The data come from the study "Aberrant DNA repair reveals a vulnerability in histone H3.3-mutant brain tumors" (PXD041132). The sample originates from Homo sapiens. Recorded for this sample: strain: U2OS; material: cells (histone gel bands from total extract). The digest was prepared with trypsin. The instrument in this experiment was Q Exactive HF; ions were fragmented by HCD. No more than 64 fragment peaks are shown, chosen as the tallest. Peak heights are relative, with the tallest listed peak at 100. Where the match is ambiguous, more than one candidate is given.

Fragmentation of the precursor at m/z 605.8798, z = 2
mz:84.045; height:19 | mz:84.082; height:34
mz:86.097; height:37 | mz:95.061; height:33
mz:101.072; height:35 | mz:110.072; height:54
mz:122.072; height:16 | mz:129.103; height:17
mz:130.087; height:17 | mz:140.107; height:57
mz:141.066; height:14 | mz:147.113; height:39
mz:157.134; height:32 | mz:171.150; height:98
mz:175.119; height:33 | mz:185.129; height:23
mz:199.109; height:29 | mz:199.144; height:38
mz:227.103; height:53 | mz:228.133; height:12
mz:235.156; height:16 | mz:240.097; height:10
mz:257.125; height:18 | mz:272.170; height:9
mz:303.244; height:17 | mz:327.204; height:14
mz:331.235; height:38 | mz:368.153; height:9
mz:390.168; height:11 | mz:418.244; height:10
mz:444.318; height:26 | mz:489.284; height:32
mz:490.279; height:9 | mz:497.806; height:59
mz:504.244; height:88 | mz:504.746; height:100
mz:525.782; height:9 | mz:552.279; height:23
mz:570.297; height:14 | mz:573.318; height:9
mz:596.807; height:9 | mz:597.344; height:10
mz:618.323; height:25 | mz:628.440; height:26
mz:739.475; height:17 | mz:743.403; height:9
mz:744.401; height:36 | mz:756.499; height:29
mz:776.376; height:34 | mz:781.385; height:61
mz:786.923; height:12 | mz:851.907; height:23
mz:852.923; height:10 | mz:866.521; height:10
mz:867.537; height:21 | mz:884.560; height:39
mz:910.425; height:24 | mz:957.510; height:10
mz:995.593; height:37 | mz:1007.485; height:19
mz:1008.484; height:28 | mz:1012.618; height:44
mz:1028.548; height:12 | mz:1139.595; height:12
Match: VVQQQK(prop)LK(prop)K
Confidence: 90%
Molecular formula: C55H99N15O15 | Monoisotopic mass: 1209.7445 Da | Cleavages seen: 7 of 8 | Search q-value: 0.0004 | From protein: Leydig cell tumor 10 kDa protein homolog (C19orf53, Q9UNZ5) | Location: 43-51 | Neutral mass: 1209.745 Da | Order not fixed by the main ion series: none
Fragment ions: 147.113 is y1+ | 331.235 is y2+ | 444.318 is y3+ | 628.440 is y4+ | 756.499 is y5+ | 884.560 is y6+ | 1012.618 is y7+ | 199.144 is b2+ | 327.204 is b3+ | 129.103 is y1-H2O+ | 130.087 is y1-NH3+ | 739.475 is y5-NH3+ | 867.537 is y6-NH3+ | 995.593 is y7-NH3+ | 171.150 is a2+ | 84.045 is immonium Q-NH3 | 84.082 is immonium K-NH3 | 86.097 is immonium L/I | 101.072 is immonium Q